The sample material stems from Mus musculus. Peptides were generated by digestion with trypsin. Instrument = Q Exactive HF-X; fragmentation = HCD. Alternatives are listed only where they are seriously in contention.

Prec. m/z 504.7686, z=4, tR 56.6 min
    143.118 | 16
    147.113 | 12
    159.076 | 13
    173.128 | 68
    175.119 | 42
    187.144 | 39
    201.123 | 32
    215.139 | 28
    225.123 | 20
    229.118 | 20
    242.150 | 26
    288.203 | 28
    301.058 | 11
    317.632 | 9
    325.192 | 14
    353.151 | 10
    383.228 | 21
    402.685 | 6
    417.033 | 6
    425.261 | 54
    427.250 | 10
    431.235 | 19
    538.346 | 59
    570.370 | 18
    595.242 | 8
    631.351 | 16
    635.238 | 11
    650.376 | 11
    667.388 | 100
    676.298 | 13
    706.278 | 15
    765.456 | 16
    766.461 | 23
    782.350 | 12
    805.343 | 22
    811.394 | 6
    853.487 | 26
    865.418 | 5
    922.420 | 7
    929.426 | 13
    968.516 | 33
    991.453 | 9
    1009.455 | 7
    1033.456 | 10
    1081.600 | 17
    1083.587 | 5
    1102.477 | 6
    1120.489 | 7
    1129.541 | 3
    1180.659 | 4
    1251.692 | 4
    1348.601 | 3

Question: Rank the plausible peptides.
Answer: LQEQEHAVLDSVELHLR [99%]

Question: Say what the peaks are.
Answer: y1 +R at 175.12 | y2 +L at 288.20 | y3 +H at 425.26 | y4 +L at 538.35 | y5 +E at 667.39 | y6 +V at 766.46 | y7 +S at 853.49 | y7^2 at 427.25 | y8 +D at 968.52 | y9 +L at 1081.60 | y10 +V at 1180.66 | b2 +LQ at 242.15 | y5-H2O^2 at 325.19 | b2-NH3 at 225.12 | int LD-CO at 201.12 | int LD at 229.12